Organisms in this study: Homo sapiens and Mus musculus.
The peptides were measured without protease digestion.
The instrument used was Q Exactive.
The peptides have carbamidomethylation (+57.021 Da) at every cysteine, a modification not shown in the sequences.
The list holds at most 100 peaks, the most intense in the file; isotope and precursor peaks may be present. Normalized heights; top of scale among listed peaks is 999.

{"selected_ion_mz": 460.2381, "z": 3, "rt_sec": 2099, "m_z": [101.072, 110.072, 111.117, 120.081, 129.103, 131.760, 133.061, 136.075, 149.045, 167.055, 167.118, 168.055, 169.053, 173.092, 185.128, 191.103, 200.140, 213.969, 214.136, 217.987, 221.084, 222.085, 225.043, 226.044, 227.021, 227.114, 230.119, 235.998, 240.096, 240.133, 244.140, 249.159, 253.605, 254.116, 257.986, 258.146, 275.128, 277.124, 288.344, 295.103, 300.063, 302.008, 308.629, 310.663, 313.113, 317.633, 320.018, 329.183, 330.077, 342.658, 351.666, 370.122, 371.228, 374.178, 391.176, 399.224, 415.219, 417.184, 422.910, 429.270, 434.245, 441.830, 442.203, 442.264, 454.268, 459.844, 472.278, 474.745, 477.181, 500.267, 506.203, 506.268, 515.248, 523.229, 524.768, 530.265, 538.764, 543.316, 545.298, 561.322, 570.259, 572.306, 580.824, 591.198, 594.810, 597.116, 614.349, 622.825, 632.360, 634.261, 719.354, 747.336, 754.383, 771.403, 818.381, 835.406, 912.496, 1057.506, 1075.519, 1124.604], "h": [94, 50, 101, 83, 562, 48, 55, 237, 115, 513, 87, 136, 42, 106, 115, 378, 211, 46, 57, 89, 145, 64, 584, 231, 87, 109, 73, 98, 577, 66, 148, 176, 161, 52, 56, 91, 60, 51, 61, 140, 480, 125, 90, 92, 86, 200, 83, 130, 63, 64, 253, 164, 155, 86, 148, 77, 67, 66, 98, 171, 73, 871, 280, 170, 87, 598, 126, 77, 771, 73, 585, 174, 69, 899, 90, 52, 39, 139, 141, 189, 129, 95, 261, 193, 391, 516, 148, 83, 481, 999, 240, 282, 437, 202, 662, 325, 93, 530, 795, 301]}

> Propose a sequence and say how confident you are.
SRM(ox)DQLAKELTA (prob. 0.99)

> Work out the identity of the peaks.
m/z 101.072: immonium Q
m/z 173.092: y2-H2O
m/z 191.103: y2
m/z 227.114: b2-NH3
m/z 244.140: b2
m/z 253.605: b4^2
m/z 308.629: b5-H2O^2
m/z 317.633: b5^2
m/z 329.183: int(AKE)
m/z 371.228: int(KEL)
m/z 374.178: b6^2
m/z 391.176: b3
m/z 415.219: y4-H2O
m/z 442.203: b4-CH4SO
m/z 442.264: int(LAKE)
m/z 472.278: int(KELT)
m/z 506.203: b4
m/z 543.316: y5-H2O
m/z 561.322: y5
m/z 570.259: b5-CH4SO
m/z 594.810: b10^2
m/z 614.349: y6-H2O
m/z 632.360: y6
m/z 634.261: b5
m/z 719.354: a6
m/z 747.336: b6
m/z 754.383: b7-CH4SO
m/z 818.381: b7
m/z 1057.506: b9-H2O
m/z 1075.519: b9
m/z 1124.604: b10-CH4SO

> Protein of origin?
Chromogranin-A (Chga, P26339, Mus musculus), residues 359 to 370.

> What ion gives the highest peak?
The peak at m/z 634.261 is b5: the first 5 residues (SRMDQ), charge 1+.

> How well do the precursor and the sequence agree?
The theoretical m/z is 460.2380, which gives an error of +0.2 ppm.

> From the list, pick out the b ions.
b2, b3, b4, b5, b6, b7, b9 and b10.